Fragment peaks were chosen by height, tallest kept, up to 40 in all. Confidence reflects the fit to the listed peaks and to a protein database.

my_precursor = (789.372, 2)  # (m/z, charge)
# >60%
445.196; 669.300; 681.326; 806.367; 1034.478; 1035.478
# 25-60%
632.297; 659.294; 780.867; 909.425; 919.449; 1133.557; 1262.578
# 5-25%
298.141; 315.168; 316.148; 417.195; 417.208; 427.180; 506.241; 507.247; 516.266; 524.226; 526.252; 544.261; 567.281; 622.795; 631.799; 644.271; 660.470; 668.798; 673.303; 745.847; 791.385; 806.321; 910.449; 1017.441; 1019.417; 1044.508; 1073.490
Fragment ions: 298.141 -> b3-H2O; 315.168 -> y3-NH3; 316.148 -> b3; 427.180 -> b4-H2O; 445.196 -> b4; 506.241 -> y4; 516.266 -> a5; 526.252 -> b5-H2O; 544.261 -> b5; 567.281 -> y9++; 622.795 -> y10-H2O++; 631.799 -> y10++; 659.294 -> b6; 669.300 -> y5; 681.326 -> y11++; 745.847 -> y12++; 780.867 -> precursor-NH3++; 806.367 -> y6; 909.425 -> b8; 919.449 -> y7; 1017.441 -> y8-NH3; 1034.478 -> y8; 1035.478 -> y8 iso1; 1133.557 -> y9; 1262.578 -> y10
Top candidate: SEVEVDIHYC[Propionamide]QGK
Posterior probability: 99%
Competing matches: none
PTMs: propionamide on C10; Elemental formula: C67H104N18O24S; Monoisotopic mass: 1576.7192 Da; Matched intensity: 78%; Cleavages seen: 9 of 12; Protein's organism: Homo sapiens; Neutral mass: 1576.729 Da

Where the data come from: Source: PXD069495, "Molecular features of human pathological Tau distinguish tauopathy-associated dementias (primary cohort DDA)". The sample under study is from Homo sapiens. Sample details: material: cerebral cortex; clinical group: chronic traumatic encephalopathy; extract: sarkosyl-insoluble fraction. The peptides result from digestion with trypsin. Analysis was carried out on timsTOF Pro.